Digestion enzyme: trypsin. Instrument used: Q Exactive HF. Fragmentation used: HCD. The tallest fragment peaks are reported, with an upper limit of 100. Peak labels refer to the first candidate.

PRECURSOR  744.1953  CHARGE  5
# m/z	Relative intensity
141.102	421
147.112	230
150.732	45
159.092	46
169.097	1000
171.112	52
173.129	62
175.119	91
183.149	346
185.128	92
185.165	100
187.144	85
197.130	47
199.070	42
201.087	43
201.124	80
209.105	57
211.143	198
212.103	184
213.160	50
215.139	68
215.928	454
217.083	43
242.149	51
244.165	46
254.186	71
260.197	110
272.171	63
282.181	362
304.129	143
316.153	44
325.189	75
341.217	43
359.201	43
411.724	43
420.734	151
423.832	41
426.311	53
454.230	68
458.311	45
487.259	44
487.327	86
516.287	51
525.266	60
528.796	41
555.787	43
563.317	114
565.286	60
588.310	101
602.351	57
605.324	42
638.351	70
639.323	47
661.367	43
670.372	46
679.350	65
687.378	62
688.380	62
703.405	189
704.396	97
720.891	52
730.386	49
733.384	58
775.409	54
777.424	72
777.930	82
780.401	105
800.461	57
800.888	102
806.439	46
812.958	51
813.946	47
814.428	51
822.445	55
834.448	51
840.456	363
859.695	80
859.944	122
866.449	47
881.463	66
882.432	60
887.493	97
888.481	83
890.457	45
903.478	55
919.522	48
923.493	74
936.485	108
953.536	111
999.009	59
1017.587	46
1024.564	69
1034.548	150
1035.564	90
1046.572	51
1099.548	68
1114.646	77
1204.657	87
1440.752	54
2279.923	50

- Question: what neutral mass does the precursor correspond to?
  Computed: 3715.940 Da. Method: (m/z − 1.00728) × 5.

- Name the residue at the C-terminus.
  Residue: lysine (K).

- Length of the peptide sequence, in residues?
  34 amino acid residues.

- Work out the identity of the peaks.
  147.112 is y1 | 260.197 is y2 | 187.144 is y3++ | 487.327 is y4 | 244.165 is y4++ | 602.351 is y5 | 703.405 is y6 | 840.456 is y7 | 420.734 is y7++ | 953.536 is y8 | 1024.564 is y9 | 563.317 is y10++ | 670.372 is y12++ | 1440.752 is y13 | 720.891 is y13++ | 777.424 is y14++ | 812.958 is y15++ | 881.463 is y16++ | 169.097 is b2 | 282.181 is b3 | 806.439 is b8 | 919.522 is b9 | 528.796 is b10++ | 822.445 is y7-H2O | 411.724 is y7-H2O++ | 661.367 is y12-H2O++ | 141.102 is a2 | 254.186 is a3 | 173.129 is internal LS-CO | 183.149 is internal PL-CO | 197.130 is internal LT-H2O | 199.070 is internal SE-H2O | 201.087 is internal EA | 201.124 is internal LS | 209.105 is internal HA | 211.143 is internal PL | 212.103 is internal PN | 215.139 is internal LT | 217.083 is internal SE | 316.153 is internal TVD | 325.189 is internal LPN | 454.230 is internal PNLE | 525.266 is internal PNLEA | 638.351 is internal PNLEAL | 777.930 is y14++ iso1

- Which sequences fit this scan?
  {"APLPNLEALHQAEIELSEHALTVDTAIHTDNLLK": "secure"}
Probably mixed in: ALVGLFSLVTGASPR (2+), giving 175.119 is y1 | 185.128 is b2 | 272.171 is y2 | 341.217 is b4 | 359.201 is y3 | 487.259 is y5 | 588.310 is y6 | 687.378 is y7 | 800.461 is y8 | 887.493 is y9